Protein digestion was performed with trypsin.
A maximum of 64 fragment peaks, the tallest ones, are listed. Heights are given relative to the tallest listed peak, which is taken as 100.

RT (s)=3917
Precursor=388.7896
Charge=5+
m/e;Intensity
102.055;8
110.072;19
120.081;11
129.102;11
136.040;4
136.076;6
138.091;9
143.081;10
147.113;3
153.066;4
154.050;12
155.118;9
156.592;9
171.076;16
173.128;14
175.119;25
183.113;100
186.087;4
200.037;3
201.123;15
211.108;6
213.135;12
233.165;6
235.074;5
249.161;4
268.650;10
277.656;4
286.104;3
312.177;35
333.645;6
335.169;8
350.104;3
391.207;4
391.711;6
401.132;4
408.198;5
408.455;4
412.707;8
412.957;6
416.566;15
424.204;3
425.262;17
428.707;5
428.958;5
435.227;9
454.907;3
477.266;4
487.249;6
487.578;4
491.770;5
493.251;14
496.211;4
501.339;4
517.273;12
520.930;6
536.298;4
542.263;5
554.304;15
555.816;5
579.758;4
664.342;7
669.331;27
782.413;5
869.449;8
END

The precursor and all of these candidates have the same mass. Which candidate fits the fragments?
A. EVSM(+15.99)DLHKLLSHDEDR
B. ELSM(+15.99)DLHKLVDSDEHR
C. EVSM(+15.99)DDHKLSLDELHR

C = EVSM(+15.99)DDHKLSLDELHR.

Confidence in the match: secure
What each peak is: a1+ at 102.06, imm H at 110.07, y2++ at 156.59, y1+ at 175.12, a2+ at 201.12, b2-H2O+ at 211.11, y3++ at 213.14, int(SM(+15.99)) at 235.07, y4-H2O++ at 268.65, y4++ at 277.66, y2+ at 312.18, y5++ at 335.17, int(SM(+15.99)D) at 350.10, y6++ at 391.71, y10+++ at 416.57, y3+ at 425.26, y7++ at 435.23, y11+++ at 454.91, y8++ at 491.77, y12+++ at 493.25, int(DDHK) at 496.21, y4-H2O+ at 536.30, y13+++ at 542.26, y4+ at 554.30, y9++ at 555.82, b10++ at 579.76, y5+ at 669.33, y6+ at 782.41, y7+ at 869.45